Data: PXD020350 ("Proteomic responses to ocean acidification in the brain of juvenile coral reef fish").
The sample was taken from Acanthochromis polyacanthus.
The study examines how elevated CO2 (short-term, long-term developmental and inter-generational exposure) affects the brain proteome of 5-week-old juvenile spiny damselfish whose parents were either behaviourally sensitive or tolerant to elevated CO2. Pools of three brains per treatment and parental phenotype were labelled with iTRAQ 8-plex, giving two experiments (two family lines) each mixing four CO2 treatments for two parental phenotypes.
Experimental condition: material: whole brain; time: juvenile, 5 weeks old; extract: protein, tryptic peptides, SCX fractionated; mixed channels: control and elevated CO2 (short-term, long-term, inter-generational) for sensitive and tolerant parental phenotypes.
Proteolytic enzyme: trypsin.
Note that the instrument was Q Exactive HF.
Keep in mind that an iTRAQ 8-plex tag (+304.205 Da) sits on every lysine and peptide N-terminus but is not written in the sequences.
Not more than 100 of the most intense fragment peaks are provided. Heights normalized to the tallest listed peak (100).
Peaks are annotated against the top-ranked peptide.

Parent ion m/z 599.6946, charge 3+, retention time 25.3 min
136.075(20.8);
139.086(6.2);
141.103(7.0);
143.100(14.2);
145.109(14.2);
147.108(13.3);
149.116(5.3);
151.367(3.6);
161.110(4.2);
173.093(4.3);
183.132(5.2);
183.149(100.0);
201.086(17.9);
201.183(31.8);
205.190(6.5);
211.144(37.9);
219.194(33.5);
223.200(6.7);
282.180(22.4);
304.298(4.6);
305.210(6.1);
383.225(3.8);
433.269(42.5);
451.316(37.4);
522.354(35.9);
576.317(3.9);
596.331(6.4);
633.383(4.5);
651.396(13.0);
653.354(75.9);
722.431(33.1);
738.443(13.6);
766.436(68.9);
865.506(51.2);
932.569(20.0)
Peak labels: internal-PI-28 183.149, b(3) 653.354, b(4) 766.436, b(5) 865.506, b(1) 433.269, internal-PI 211.144, y(1) 451.316, y(2) 522.354, y(4) 722.431, internal-PIA 282.180, imm(Y) 136.075, y(6) 932.569, internal-AE 201.086, a(4) 738.443, y(3) 651.396, b(2) 596.331, cleaved tag 305.210, y(3)-18 633.383, internal-AE-28 173.093
Top candidate: QYGIVPIAEAK
How sure: 0.99
Molecular formula: C69[13C]14H137N19[15N]2O22
Error: -2.1 ppm
Explained intensity: 79%
Cleavages seen: 9 of 10
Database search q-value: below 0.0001
Source protein: Glycoprotein M6Aa (A0A3Q1FR76)
Taxon: Acanthochromis polyacanthus
Measured neutral mass: 1796.062 Da
Order taken from the database: P6-I7